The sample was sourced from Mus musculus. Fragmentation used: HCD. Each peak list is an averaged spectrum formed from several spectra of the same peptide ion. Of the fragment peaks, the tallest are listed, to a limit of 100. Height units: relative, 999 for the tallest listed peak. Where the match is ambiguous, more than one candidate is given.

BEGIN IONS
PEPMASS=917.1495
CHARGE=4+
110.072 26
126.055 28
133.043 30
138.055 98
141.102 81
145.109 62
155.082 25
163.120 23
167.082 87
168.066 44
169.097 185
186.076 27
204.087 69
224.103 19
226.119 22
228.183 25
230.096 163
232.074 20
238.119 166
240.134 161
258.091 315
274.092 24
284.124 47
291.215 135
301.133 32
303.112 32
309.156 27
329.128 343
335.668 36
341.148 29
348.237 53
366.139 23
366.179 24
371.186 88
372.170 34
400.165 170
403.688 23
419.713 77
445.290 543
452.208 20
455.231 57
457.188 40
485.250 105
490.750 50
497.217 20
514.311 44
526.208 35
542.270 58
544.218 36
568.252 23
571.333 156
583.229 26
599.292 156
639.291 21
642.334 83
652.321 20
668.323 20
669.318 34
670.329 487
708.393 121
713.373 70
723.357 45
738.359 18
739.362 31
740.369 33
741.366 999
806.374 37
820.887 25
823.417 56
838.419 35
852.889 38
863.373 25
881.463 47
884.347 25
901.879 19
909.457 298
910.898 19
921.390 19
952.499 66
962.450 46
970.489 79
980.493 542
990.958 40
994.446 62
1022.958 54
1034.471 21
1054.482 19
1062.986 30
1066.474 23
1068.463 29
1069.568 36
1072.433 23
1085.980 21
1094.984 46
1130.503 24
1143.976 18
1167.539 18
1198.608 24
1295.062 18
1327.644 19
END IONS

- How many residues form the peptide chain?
  The peptide has 35 residues.

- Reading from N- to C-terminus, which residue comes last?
  K = lysine.

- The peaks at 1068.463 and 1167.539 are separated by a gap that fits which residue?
  With a residue mass of 99.068, valine (V) matches the gap of 99.076.

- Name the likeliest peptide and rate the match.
  [iTRAQ4plex]-GGPEGGAAPAAPC[Carbamidomethyl]AAGSGPADTEM[Oxidation]EEVFDHGS[Phospho]PGK[iTRAQ4plex]
Confidence: 99%

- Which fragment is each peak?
  110.072	H immonium
133.043	C(cam) immonium
141.102	internal AP-28
145.109	intact tag
155.082	internal GP
169.097	internal AP
226.119	internal GPA
230.096	internal PC[Carbamidomethyl]-28
232.074	internal C[Carbamidomethyl]A
240.134	internal AAP
258.091	internal PC[Carbamidomethyl]
284.124	internal GPE
291.215	y1
303.112	internal C[Carbamidomethyl]AA
329.128	internal APC[Carbamidomethyl]
341.148	internal GPEG
348.237	y2
400.165	internal FDH
403.688	y6^2
445.290	y3
457.188	internal FDHG
485.250	b4
497.217	internal PAAPC[Carbamidomethyl]
514.311	y4-98
542.270	b5
544.218	internal PC[Carbamidomethyl]AAGS
568.252	internal PAAPC[Carbamidomethyl]A
571.333	y5-98
599.292	b6
642.334	a7
652.321	b7-18
670.329	b7
708.393	y6-98
713.373	a8
723.357	b8-18
741.366	b8
806.374	y6
823.417	y7-98
838.419	b9
852.889	y14-98^2
881.463	a10
901.879	y14^2
909.457	b10
921.390	y7
952.499	a11
970.489	y8-98
980.493	b11
994.446	y17-98^2
1022.958	y18-98^2
1066.474	y19-98^2
1068.463	y8
1094.984	y20-98^2
1130.503	y21-98^2
1143.976	y20^2
1167.539	y9
1198.608	y10-98
1327.644	y11-98

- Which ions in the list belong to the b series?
  b4, b5, b6, b7, b8, b9, b10 and b11.

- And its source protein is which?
  SWI/SNF-related matrix-associated actin-dependent regulator of chromatin subfamily A member 5 (Smarca5, Q91ZW3), residues 34 to 68.

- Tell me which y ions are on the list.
  y1, y2, y3, y6, y7, y8, y9, y14 and y20.